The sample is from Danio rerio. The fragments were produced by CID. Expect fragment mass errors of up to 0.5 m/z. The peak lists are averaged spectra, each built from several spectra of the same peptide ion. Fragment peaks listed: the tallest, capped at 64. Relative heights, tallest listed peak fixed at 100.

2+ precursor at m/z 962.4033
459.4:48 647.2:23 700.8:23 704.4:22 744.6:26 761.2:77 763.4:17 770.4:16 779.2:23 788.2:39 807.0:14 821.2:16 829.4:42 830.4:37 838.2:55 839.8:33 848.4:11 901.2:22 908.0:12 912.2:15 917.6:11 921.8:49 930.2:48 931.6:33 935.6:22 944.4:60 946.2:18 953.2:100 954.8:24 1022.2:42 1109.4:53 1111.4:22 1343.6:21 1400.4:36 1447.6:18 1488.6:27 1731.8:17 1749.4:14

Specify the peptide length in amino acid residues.
21 residues.

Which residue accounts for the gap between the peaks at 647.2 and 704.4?
Between the peaks lies a gap of 57.2, matching glycine (G), for which the residue mass is 57.0.

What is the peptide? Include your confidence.
TFTSSGSM[Oxidation]SGGM[Oxidation]GGGMGGGIR - 0.99

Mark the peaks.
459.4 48 y5
647.2 23 y7
700.8 23 y16++
704.4 22 y8
744.6 26 y17++
761.2 77 y9
763.4 17 ?
770.4 16 ?
779.2 23 ?
788.2 39 y18++
807.0 14 ?
821.2 16 ?
829.4 42 y19-H2O++
830.4 37 ?
838.2 55 y19++
839.8 33 ?
848.4 11 ?
901.2 22 ?
908.0 12 y10
912.2 15 y20++
917.6 11 ?
921.8 49 ?
930.2 48 ?
931.6 33 ?
935.6 22 ?
944.4 60 ?
946.2 18 ?
953.2 100 p-H2O++
954.8 24 ?
1022.2 42 y12
1109.4 53 y13
1111.4 22 ?
1343.6 21 y15
1400.4 36 y16
1447.6 18 b16-H2O
1488.6 27 ?
1731.8 17 ?
1749.4 14 b20

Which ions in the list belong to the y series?
y5, y7, y8, y9, y10, y12, y13, y15, y16, y17, y18, y19 and y20.

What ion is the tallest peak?
m/z: 953.2 | Ion: p-H2O++ | Description: the whole peptide after loss of water

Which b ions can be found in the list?
b20.